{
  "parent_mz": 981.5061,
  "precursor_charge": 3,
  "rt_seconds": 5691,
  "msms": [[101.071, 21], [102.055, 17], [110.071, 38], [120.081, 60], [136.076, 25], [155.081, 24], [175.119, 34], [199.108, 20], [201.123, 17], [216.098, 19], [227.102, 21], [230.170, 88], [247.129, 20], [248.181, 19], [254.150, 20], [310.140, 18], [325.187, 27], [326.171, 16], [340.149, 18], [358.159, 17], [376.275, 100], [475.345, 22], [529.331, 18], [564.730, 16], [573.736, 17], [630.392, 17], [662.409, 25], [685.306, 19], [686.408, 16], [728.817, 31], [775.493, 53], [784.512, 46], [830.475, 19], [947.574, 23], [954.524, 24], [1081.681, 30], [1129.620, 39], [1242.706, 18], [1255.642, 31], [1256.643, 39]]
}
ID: [TMT6plex]-YNM[Oxidation]EM[Oxidation]ESLNTIILGLEAELTQLR (prob. 60%)
Neutral mass: 2941.496 Da
Fragment assignments: imm Q at 101.071; imm E at 102.055; imm Y at 136.076; y1 at 175.119; intact tag at 230.170; y5 at 630.392; y7 at 830.475; y10 at 1129.620; y11 at 1242.706

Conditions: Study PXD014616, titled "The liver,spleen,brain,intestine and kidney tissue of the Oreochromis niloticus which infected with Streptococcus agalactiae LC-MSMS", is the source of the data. The sample is from Oreochromis niloticus niloticus. Experimental condition: fraction: 10. The digesting enzyme was trypsin. Run on Q Exactive, fragmented with HCD.